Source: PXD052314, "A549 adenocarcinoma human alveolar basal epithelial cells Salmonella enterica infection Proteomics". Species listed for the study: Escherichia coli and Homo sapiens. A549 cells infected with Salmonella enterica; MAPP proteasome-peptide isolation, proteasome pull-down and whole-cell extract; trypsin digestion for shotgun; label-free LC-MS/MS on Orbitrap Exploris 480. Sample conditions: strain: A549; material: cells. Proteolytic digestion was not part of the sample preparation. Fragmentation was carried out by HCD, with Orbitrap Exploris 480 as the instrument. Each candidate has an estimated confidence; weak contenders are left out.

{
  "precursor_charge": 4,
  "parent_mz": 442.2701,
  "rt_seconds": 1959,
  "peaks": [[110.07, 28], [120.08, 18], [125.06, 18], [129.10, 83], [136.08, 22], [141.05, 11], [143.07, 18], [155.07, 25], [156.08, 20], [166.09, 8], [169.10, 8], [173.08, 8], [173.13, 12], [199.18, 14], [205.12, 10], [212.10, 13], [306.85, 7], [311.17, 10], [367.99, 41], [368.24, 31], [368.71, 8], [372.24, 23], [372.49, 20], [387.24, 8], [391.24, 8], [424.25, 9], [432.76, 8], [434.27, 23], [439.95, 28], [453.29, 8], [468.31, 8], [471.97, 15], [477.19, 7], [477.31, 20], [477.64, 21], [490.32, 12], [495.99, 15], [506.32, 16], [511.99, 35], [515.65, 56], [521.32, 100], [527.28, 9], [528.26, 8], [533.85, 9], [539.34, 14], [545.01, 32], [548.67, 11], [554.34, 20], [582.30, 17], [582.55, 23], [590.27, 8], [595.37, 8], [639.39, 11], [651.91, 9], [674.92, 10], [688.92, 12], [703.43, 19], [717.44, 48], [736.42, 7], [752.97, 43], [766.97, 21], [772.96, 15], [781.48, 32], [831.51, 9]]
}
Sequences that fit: {"KGVGTRHKALIRIMVS": "fairly confident, 90%"}
Modified residues: none
Formula: C77H140N26O19S
Calculated monoisotopic mass: 1765.0509 Da
Precursor mass error: +0.2 ppm
Cleavages seen: 7 of 15
Protein: Annexin A1 (ANXA1, P04083)
Location: 287-302
Taxon: Homo sapiens
Neutral mass: 1765.051 Da
Stretches of unproven order: K1-H7, L10-R12
Annotation: 521.32 = b14^3 | 781.48 = b14^2 | 439.95 = b12^3 | 110.07 = immonium H | 477.64 = b13^3 | 554.34 = b15^3 | 772.96 = b14-17^2 | 205.12 = y2 | 424.25 = b8-17^2 | 831.51 = y7 | 169.10 = b2-17 | 368.71 = b7^2 | 432.76 = b8^2 | 736.42 = b7